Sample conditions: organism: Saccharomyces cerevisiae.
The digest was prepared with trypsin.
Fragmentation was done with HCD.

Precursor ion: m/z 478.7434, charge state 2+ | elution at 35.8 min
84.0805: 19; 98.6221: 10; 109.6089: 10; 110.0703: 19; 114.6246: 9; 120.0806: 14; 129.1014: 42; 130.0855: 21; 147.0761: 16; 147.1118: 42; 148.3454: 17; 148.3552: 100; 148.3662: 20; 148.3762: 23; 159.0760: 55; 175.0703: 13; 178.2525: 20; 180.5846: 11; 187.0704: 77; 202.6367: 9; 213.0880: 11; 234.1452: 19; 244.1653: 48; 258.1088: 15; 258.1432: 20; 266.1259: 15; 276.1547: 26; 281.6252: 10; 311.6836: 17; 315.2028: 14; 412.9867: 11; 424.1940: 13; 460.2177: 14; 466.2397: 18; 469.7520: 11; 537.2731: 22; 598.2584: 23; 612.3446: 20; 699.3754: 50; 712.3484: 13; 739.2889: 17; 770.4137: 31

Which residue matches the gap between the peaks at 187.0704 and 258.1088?
Between the peaks lies a gap of 71.0384, matching alanine (A), for which the residue mass is 71.0371.

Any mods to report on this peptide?
Modifications to report: none.

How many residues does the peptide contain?
Its length is 10 residues.

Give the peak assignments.
147.1118,y1
234.1452,y2
612.3446,y6
699.3754,y7
770.4137,y8
187.0704,b2
258.1088,b3
129.1014,y1-H2O
130.0855,y1-NH3
159.0760,a2
266.1259,AGH internal
84.0805,immonium K-NH3
110.0703,immonium H

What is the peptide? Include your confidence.
DAASAGHISK (99%)

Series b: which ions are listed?
b2 and b3.